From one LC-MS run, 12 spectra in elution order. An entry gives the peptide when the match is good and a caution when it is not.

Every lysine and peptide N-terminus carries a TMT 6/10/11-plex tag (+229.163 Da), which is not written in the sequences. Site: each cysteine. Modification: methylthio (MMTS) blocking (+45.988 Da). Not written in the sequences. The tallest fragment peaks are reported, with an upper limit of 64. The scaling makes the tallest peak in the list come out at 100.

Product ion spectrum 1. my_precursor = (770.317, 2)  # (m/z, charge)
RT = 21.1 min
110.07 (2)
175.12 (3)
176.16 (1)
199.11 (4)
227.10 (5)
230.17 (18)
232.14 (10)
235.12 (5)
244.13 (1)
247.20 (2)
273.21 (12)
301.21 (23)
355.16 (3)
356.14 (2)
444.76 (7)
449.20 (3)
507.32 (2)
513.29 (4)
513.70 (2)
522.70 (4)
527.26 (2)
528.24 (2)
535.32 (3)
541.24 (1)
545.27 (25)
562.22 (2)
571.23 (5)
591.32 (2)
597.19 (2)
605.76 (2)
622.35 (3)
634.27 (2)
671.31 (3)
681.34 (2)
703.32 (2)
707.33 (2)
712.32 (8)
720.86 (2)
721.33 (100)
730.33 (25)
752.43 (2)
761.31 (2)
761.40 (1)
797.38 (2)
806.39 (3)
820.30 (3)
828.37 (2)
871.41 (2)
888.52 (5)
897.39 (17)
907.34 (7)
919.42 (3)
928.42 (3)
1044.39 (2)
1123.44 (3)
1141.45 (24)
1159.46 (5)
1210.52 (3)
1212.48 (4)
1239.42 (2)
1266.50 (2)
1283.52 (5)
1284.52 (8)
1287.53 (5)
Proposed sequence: APHSCGS[+79.9663]PSEGR
Confidence: very high
Alternative assignments: none in contention
Annotated peaks: 110.07: H immonium, 175.12: y1, 230.17: tag ion, 232.14: y2, 235.12: int PH, 273.21: a1, 301.21: b1, 449.20: b7-98^2+, 507.32: a3, 522.70: y10-98^2+, 527.26: y5-18, 528.24: y5-17, 535.32: b3, 541.24: b9-98^2+, 545.27: y5, 571.23: y11-98^2+, 605.76: b10-98^2+, 622.35: b4, 634.27: b11-98^2+, 671.31: y7-98, 721.33: precursor-98^2+, 761.31: precursor-18^2+, 820.30: y8-98, 828.37: b6, 897.39: b7-98, 907.34: y9-98, 1044.39: y10-98, 1141.45: y11-98, 1210.52: b10-98, 1239.42: y11

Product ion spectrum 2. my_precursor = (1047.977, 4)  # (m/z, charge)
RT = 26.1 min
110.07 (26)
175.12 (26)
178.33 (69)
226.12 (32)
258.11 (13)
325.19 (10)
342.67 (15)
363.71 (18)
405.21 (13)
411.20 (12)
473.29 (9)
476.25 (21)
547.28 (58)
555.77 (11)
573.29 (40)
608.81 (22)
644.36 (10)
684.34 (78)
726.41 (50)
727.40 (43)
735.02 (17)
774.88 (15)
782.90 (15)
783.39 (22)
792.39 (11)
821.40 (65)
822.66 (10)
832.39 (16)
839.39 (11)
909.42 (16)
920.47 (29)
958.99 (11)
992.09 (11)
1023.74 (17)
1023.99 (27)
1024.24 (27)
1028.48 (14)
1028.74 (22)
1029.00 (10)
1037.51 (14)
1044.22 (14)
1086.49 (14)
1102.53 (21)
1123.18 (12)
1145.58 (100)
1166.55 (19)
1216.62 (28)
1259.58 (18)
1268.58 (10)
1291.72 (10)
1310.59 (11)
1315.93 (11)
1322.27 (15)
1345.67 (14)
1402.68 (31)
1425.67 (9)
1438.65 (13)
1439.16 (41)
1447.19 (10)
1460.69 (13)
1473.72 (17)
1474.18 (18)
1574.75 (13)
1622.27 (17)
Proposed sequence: ERQT[+79.9663]PERPTEEPGPQEEEGETAGEAPQVHHAATER
Confidence: moderate
Alternative assignments: ERQTPERPT[+79.9663]EEPGPQEEEGETAGEAPQVHHAATER (very low)
Localization is not certain.
Annotated peaks for the first candidate: 110.07: H immonium, 175.12: y1, 226.12: int PQ, 258.11: int QE, 325.19: int PQV, 342.67: y6^2+, 363.71: b4-98^2+, 405.21: y3, 411.20: y7^2+, 476.25: y4, 547.28: y5, 573.29: y10^2+, 608.81: y11^2+, 684.34: y6, 726.41: b4-98, 782.90: b11-98^2+, 821.40: y7, 920.47: y8, 1145.58: y10, 1216.62: y11, 1345.67: y12, 1402.68: y13, 1473.72: y14, 1574.75: y15

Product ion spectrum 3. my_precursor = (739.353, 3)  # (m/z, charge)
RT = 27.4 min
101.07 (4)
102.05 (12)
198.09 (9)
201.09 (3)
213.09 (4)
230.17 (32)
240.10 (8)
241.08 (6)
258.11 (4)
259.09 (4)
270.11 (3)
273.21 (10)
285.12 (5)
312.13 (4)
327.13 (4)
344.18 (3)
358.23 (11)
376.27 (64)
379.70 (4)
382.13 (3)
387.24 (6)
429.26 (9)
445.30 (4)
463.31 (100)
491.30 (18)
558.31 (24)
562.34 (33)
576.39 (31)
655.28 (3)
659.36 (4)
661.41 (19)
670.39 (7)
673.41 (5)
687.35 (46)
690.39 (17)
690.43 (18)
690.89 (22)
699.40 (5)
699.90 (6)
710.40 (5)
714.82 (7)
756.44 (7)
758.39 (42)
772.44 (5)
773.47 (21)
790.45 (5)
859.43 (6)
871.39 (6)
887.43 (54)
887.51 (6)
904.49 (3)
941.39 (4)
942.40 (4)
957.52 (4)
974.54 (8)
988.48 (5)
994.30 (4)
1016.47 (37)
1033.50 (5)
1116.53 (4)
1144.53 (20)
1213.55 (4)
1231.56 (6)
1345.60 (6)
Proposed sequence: QAEEAEEQSNT[+79.9663]NLSK
Confidence: very high
Alternative assignments: none in contention
Annotated peaks: 101.07: Q immonium, 102.05: E immonium, 201.09: int AE, 230.17: tag ion, 240.10: int EQ-18, 241.08: int EE-18, 258.11: int EQ, 259.09: int EE, 358.23: b1, 376.27: y1, 387.24: y5-98^2+, 429.26: b2, 445.30: y2-18, 463.31: y2, 558.31: b3, 576.39: y3, 659.36: a4, 673.41: y4-17, 687.35: b4, 690.43: y4, 758.39: b5, 773.47: y5-98, 859.43: a6, 887.43: b6, 887.51: y6-98, 974.54: y7-98, 988.48: a7, 1016.47: b7, 1116.53: a8, 1144.53: b8, 1213.55: b9-18, 1231.56: b9, 1345.60: b10

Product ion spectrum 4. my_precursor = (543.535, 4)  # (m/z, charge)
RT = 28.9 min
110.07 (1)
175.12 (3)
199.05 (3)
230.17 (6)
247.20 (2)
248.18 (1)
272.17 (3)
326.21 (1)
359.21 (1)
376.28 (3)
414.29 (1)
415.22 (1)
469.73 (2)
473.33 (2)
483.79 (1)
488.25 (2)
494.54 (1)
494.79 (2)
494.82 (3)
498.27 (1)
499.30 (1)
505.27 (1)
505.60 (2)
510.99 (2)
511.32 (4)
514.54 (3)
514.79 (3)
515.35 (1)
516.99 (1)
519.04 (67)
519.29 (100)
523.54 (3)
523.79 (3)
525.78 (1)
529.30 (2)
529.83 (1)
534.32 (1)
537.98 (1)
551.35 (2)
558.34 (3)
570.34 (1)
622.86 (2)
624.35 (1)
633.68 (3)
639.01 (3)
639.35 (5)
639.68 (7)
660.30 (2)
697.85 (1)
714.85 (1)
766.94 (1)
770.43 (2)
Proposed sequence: EEAGGREGGSSLS[+79.9663]IKR
Confidence: low
Alternative assignments: EEAGGREGGS[+79.9663]SLSIKR (very low); EEAGGREGGSS[+79.9663]LSIKR (very low)
Localization is not certain.
Annotated peaks for the first candidate: 175.12: y1, 230.17: tag ion, 359.21: b1, 414.29: y5-98^2+, 415.22: b6^2+, 488.25: b2, 515.35: y2-17, 519.04: precursor-98^4+, 519.29: precursor-98^4+ iso1, 529.83: y8-98^2+, 558.34: y9-98^2+, 622.86: y10-98^2+, 714.85: b13-98^2+

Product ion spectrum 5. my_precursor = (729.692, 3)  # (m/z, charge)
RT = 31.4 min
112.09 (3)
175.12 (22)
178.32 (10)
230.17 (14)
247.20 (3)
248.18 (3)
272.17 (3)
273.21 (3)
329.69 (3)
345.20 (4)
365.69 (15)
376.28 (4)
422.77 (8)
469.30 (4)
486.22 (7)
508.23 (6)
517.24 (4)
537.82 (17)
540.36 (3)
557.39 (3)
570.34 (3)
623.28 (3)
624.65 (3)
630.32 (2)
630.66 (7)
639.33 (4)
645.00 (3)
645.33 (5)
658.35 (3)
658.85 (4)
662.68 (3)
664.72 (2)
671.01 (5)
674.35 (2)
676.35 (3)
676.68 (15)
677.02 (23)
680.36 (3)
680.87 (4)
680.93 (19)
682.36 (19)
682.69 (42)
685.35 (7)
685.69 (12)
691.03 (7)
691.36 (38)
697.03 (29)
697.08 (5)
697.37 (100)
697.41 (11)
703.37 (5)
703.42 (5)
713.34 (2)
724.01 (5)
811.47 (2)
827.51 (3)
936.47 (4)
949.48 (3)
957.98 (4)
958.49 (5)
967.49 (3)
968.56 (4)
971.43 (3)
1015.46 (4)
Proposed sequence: DRGGDT[+79.9663]SDTESSIIIRR
Confidence: low
Alternative assignments: DRGGDTS[+79.9663]DTESSIIIRR (very low)
Localization is not certain.
Annotated peaks for the first candidate: 112.09: R-17 immonium, 175.12: y1, 230.17: tag ion, 345.20: b1, 365.69: b5^2+, 422.77: y7^2+, 508.23: b8-98^2+, 537.82: y9^2+, 540.36: y4-17, 557.39: y4, 623.28: b10-98^2+, 680.36: y12-98^2+, 680.87: y12-98^2+ iso1, 697.03: precursor-98^3+, 713.34: b5-17, 724.01: precursor-17^3+, 827.51: y7-17, 957.98: b16-98^2+, 958.49: b16-98^2+ iso1, 1015.46: b8-98

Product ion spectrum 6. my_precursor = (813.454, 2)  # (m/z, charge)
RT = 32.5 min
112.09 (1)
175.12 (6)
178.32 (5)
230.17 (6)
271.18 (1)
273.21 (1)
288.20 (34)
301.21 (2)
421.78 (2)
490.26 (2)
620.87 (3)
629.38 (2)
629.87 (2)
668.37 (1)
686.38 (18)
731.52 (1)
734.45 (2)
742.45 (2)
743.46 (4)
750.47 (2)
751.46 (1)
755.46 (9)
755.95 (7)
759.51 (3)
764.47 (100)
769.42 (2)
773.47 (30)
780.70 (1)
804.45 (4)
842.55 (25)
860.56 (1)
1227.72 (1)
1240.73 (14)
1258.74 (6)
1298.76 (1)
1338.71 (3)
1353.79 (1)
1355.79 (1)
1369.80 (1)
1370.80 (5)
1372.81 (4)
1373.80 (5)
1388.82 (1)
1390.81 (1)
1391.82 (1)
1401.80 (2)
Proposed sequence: ATKT[+79.9663]PVSDLR
Confidence: very high
Alternative assignments: none in contention
Annotated peaks: 112.09: R-17 immonium, 175.12: y1, 230.17: tag ion, 271.18: y2-17, 273.21: a1, 288.20: y2, 301.21: b1, 490.26: y4, 620.87: b8-98^2+, 668.37: y6-18, 686.38: y6, 731.52: a3, 759.51: b3, 764.47: precursor-98^2+, 769.42: y7-98, 804.45: precursor-18^2+, 842.55: b4-98, 1227.72: y9-98, 1240.73: b8-98, 1338.71: b8

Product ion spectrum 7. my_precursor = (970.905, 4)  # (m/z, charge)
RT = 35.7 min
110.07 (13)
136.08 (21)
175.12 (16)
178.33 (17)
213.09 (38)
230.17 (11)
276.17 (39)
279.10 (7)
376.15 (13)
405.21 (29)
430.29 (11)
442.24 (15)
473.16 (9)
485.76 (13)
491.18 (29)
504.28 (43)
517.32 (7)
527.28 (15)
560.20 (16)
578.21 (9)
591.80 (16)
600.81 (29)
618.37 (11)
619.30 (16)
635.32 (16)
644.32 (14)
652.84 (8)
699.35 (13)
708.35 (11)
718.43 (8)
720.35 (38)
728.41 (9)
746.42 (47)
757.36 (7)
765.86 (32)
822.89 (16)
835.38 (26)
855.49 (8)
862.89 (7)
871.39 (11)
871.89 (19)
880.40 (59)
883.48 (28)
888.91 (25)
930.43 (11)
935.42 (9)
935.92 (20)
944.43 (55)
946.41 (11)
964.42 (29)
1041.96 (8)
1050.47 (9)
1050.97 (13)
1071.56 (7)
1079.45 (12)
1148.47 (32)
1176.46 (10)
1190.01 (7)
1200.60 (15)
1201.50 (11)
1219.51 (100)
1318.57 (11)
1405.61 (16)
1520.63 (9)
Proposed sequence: TVSTQHSTESQDNDQPDYDSVAS[+79.9663]DEDTDVETR
Confidence: very high
Alternative assignments: none in contention
Annotated peaks: 110.07: H immonium, 136.08: Y immonium, 175.12: y1, 213.09: int PD, 230.17: tag ion, 276.17: y2, 279.10: int DY, 376.15: int PDY, 405.21: y3, 430.29: b2, 442.24: b6^2+, 473.16: int QDND, 485.76: b7^2+, 491.18: int PDYD, 504.28: y4, 517.32: b3, 527.28: b8-18^2+, 578.21: int PDYDS, 591.80: b9-18^2+, 600.81: b9^2+, 618.37: b4, 619.30: y5, 635.32: b10-18^2+, 644.32: b10^2+, 699.35: b11-18^2+, 708.35: b11^2+, 718.43: a5, 720.35: y6, 728.41: b5-18, 746.42: b5, 757.36: b12-17^2+, 765.86: b12^2+, 822.89: b13^2+, 835.38: y7, 855.49: a6, 871.39: b14-18^2+, 871.89: b14-17^2+, 880.40: b14^2+, 883.48: b6, 935.42: b15-18^2+, 935.92: b15-17^2+, 944.43: b15^2+, 946.41: precursor-98^4+, 964.42: y8, 1041.96: b17-17^2+, 1050.47: b17^2+, 1050.97: b17^2+ iso1, 1071.56: b8, 1079.45: y9, 1148.47: y10-98, 1200.60: b9, 1219.51: y11-98, 1318.57: y12-98, 1405.61: y13-98, 1520.63: y14-98

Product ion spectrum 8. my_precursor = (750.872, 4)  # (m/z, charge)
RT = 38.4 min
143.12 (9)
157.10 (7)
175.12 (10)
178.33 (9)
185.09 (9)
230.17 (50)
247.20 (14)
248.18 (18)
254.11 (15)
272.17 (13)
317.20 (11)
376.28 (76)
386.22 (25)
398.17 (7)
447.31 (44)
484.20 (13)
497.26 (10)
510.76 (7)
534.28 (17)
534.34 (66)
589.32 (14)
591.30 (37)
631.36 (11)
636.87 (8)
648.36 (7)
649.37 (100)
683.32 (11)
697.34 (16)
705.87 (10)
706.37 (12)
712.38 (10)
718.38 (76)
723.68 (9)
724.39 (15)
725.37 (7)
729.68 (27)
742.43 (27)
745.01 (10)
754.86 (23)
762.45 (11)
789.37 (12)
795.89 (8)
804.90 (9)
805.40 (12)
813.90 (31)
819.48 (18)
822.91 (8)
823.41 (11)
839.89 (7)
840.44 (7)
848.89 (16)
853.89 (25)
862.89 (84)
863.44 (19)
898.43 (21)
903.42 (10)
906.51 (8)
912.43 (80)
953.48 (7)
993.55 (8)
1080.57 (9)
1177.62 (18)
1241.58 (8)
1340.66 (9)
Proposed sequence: SS[+79.9663]PKENPDDSEVPSSSGIDSAK
Confidence: high
Alternative assignments: S[+79.9663]SPKENPDDSEVPSSSGIDSAK (very low)
Localization is not certain.
Annotated peaks for the first candidate: 157.10: int PS-28, 185.09: int PS, 230.17: tag ion, 317.20: b1, 376.28: y1, 386.22: b2-98, 447.31: y2, 484.20: b2, 534.28: b5^2+, 534.34: y3, 589.32: y10^2+, 591.30: b6^2+, 631.36: y4-18, 648.36: b8-98^2+, 649.37: y4, 697.34: b8^2+, 705.87: b9-98^2+, 706.37: b9-98^2+ iso1, 754.86: b9^2+, 762.45: y5, 789.37: b10-18^2+, 795.89: y14-17^2+, 813.90: b11-98^2+, 819.48: y6, 853.89: b11-18^2+, 862.89: b11^2+, 863.44: b12-98^2+, 903.42: b12-18^2+, 906.51: y7, 912.43: b12^2+, 993.55: y8, 1080.57: y9, 1177.62: y10

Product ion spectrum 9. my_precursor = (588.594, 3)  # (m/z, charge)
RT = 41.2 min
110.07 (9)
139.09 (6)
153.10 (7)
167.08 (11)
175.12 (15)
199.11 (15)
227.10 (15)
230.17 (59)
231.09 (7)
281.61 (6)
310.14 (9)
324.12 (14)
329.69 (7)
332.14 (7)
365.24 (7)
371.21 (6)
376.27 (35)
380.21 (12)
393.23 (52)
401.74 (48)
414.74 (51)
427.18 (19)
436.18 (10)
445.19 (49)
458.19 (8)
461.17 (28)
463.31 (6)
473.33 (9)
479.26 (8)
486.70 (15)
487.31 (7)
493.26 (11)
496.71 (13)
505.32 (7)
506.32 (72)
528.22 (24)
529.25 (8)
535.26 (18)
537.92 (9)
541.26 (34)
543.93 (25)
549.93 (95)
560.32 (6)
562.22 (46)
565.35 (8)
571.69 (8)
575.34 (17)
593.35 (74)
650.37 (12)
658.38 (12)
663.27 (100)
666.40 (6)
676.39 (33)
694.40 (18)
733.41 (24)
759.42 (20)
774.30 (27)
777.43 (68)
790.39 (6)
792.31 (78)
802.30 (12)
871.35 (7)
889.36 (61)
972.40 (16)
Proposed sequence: YLSTT[+79.9663]PETTHCR
Confidence: very high
Alternative assignments: none in contention
Annotated peaks: 110.07: H immonium, 175.12: y1, 199.11: int PE-28, 227.10: int PE, 230.17: tag ion, 231.09: y3^2+, 281.61: y4^2+, 324.12: y2, 332.14: y5^2+, 365.24: a1, 393.23: b1, 436.18: y7-18^2+, 445.19: y7^2+, 461.17: y3, 486.70: y8-98^2+, 506.32: b2, 562.22: y4, 565.35: a3, 575.34: b3-18, 593.35: b3, 663.27: y5, 666.40: a4, 676.39: b4-18, 694.40: b4, 774.30: y6-18, 777.43: b5-98, 792.31: y6, 871.35: y7-18, 889.36: y7, 972.40: y8-98

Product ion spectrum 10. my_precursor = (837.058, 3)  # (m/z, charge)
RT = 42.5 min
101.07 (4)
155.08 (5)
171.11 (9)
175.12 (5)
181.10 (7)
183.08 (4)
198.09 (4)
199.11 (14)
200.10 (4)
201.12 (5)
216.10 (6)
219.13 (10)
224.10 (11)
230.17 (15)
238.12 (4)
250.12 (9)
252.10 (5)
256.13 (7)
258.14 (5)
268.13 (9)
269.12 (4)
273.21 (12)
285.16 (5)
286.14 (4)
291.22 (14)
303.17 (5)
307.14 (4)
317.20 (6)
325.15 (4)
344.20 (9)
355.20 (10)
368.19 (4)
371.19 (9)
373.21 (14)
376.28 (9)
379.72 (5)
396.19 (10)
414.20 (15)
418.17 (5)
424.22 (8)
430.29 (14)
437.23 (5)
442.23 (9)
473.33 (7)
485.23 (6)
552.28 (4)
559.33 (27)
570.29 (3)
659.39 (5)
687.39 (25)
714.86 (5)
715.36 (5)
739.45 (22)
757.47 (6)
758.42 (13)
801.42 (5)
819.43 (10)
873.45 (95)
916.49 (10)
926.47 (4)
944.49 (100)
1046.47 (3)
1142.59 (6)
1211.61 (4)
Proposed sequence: SLEQADAPTSQAGGVEAQS[+79.9663]PGTV
Confidence: very high
Alternative assignments: none in contention
Annotated peaks: 101.07: Q immonium, 155.08: int PG, 171.11: int PT-28, 181.10: int PT-18, 198.09: int SQ-18, 199.11: int PT, 200.10: int QA, 201.12: y2-18, 216.10: int SQ, 219.13: y2, 230.17: tag ion, 238.12: int PGT-18, 256.13: int PGT, 258.14: y3-18, 268.13: int PTS-18, 285.16: int AGGV, 286.14: int PTS, 317.20: b1, 355.20: y4-18, 371.19: int LEQ, 373.21: y4, 414.20: int PTSQ, 430.29: b2, 442.23: y5-98, 485.23: int PTSQA, 559.33: b3, 570.29: y6-98, 659.39: a4, 687.39: b4, 758.42: b5, 873.45: b6, 916.49: a7, 926.47: b7-18, 944.49: b7, 1142.59: b9, 1211.61: b10-18

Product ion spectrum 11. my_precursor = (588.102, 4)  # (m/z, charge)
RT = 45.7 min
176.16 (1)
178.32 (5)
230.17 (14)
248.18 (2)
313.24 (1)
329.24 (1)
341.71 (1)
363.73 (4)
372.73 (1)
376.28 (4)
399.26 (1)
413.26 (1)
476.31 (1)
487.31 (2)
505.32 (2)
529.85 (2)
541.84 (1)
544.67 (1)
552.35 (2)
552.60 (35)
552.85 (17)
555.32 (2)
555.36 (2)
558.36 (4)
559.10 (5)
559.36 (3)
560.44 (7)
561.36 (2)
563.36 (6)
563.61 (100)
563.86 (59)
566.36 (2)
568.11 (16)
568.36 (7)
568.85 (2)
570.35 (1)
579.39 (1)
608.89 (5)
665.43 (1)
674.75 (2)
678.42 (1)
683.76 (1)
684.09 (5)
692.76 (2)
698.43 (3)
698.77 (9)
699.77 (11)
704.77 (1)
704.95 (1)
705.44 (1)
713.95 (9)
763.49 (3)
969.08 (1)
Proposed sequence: VGTT[+79.9663]RVPLTGPVKEK
Confidence: low
Alternative assignments: VGT[+79.9663]TRVPLTGPVKEK (low)
Localization is not certain.
Annotated peaks for the first candidate: 230.17: tag ion, 329.24: b1, 363.73: b5-98^2+, 376.28: y1, 413.26: b6-98^2+, 476.31: y9^3+, 487.31: b3, 505.32: y2, 529.85: y5^2+, 558.36: y6^2+, 561.36: y11^3+, 563.61: precursor-98^4+, 563.86: precursor-98^4+ iso1, 568.85: b9-98^2+, 570.35: b4-98, 608.89: y7^2+, 665.43: y8^2+, 704.95: y9-18^2+, 705.44: y9-17^2+, 713.95: y9^2+, 763.49: y10^2+

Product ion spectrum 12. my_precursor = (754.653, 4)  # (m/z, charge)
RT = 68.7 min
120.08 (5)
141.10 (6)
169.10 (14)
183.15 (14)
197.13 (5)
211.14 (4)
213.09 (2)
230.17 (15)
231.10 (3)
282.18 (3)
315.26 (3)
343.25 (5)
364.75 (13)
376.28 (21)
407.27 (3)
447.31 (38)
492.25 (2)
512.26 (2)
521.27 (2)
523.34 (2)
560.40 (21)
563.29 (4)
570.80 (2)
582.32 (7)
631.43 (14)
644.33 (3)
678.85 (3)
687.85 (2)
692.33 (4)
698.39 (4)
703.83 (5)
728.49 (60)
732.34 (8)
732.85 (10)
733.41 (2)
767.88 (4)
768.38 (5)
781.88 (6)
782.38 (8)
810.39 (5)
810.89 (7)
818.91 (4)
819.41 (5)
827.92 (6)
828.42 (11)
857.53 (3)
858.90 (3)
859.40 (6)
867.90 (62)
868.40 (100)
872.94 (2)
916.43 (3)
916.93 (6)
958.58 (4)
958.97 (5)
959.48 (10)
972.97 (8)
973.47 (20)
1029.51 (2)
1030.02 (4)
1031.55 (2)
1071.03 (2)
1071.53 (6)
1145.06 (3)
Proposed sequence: ICAENKY[+79.9663]GVGDPILTEPAIAK
Confidence: very high
Alternative assignments: none in contention
Annotated peaks: 141.10: int PA-28, 169.10: int PA, 183.15: int PI-28, 211.14: int PI, 213.09: int DP, 230.17: tag ion, 231.10: int TE, 282.18: int PAI, 315.26: a1, 343.25: b1, 364.75: y5^2+, 376.28: y1, 447.31: y2, 492.25: b2, 560.40: y3, 563.29: b3, 582.32: b6^2+, 631.43: y4, 692.33: b4, 703.83: b7^2+, 728.49: y5, 732.34: b8^2+, 732.85: b8^2+ iso1, 781.88: b9^2+, 782.38: b9^2+ iso1, 810.39: b10^2+, 810.89: b10^2+ iso1, 857.53: y6, 858.90: b11-18^2+, 859.40: b11-18^2+ iso1, 867.90: b11^2+, 868.40: b11^2+ iso1, 916.43: b12^2+, 916.93: b12^2+ iso1, 958.58: y7, 972.97: b13^2+, 1029.51: b14^2+, 1030.02: b14^2+ iso1, 1071.03: b15-18^2+, 1071.53: b15-17^2+

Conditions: The sample material stems from Mus musculus. Sample conditions: strain: C57BL/6J; material: quadriceps muscle; extract: TiO2 phosphopeptide enrichment (acetyl-lysine flow-through); sex: female; mixed groups: young, aged, aged + Corylin, pooled reference. Digestion of the proteins employed trypsin. Instrument = Orbitrap Fusion Lumos.